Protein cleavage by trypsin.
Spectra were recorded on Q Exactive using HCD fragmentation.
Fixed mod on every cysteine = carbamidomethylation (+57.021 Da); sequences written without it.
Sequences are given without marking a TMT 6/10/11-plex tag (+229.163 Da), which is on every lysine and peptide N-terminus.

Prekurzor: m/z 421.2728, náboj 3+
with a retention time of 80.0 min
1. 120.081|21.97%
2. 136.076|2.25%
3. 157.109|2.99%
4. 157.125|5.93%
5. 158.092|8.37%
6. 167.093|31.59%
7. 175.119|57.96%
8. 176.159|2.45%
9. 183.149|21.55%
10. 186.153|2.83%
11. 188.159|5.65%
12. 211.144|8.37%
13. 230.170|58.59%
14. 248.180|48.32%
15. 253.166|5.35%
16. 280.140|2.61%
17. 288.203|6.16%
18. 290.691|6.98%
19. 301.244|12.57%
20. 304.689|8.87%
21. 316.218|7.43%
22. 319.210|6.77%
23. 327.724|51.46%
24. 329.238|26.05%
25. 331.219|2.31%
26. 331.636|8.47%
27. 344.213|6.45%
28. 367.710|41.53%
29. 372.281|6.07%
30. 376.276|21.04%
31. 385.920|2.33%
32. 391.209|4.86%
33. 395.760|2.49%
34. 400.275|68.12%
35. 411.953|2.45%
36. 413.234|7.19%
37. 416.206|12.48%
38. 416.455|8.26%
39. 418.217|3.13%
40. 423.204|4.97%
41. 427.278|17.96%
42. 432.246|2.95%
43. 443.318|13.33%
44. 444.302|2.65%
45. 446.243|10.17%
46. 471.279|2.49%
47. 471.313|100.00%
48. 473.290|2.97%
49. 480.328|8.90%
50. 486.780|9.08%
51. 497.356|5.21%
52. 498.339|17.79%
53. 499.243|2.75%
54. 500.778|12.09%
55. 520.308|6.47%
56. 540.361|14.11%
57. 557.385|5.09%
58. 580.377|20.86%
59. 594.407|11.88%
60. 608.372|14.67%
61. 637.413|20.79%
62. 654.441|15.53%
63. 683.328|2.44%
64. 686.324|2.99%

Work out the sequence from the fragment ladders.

Precursor m/z = 421.2728, charge = 3+, neutral mass = 1260.797 Da.

y ions, from the C-terminus, starting at water plus a proton (19.018):
y1 175.119: +156.101 = R
y2 331.219: +156.100 = R
y3 444.302: +113.083 = L/I
y4 557.385: +113.083 = L/I
y5 654.441: +97.056 = P
Beyond the last y ion, up to the whole peptide (MH+): 607.36 = a gap that this step does not resolve

b series, read from the N-terminus, starting from a proton (1.007):
b1 329.238: +328.231 = V with the terminal +229.16
b2 400.275: +71.037 = A
b3 471.313: +71.038 = A
b4 608.372: +137.059 = H

The peptide assignment is VAAHPILRR, for which the calculated mass is 1260.798 Da. The ladders do not distinguish L from I.

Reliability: high, 99%
Assigned peaks: y1-18 = 157.109; y1-17 = 158.092; y1 = 175.119; internal PI-28 = 183.149; internal PI = 211.144; intact tag = 230.170; internal AAH = 280.140; a1 = 301.244; b4(2+) = 304.689; y5-17(2+) = 319.210; y5(2+) = 327.724; b1 = 329.238; y2 = 331.219; b5-18(2+) = 344.213; a2 = 372.281; b2 = 400.275; y3-17 = 427.278; a3 = 443.318; y3 = 444.302; b3 = 471.313; internal PILR = 480.328; y4-17 = 540.361; y4 = 557.385; a4 = 580.377; b4 = 608.372; y5-17 = 637.413; y5 = 654.441